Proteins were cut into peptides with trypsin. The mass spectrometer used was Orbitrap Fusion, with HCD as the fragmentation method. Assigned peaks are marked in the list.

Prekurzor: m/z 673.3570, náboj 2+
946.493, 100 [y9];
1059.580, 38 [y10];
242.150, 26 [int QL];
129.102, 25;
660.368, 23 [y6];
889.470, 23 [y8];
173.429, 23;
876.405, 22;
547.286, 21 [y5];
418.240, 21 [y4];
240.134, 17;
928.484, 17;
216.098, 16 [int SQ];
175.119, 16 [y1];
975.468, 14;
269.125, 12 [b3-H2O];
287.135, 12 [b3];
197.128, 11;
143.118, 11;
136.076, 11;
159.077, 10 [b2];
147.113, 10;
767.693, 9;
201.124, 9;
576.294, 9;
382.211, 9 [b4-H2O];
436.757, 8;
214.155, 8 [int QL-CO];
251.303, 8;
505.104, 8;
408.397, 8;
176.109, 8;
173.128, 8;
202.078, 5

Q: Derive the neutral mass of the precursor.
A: 1344.699 Da, found by subtracting 1.00728 from the m/z and multiplying the difference by 2.

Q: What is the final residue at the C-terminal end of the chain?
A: Residue: arginine (R).

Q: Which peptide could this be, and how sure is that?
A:
- ASQLGTQLEGSVR (99%)

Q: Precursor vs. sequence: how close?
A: Calc. m/z 673.3571, error -0.2 ppm.

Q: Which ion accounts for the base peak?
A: m/z 946.493 corresponds to y9, i.e. the last 9 residues (GTQLEGSVR), charge 1+.

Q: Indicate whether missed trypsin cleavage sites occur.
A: None.

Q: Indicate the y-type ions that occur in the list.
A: y1, y4, y5, y6, y8, y9 and y10.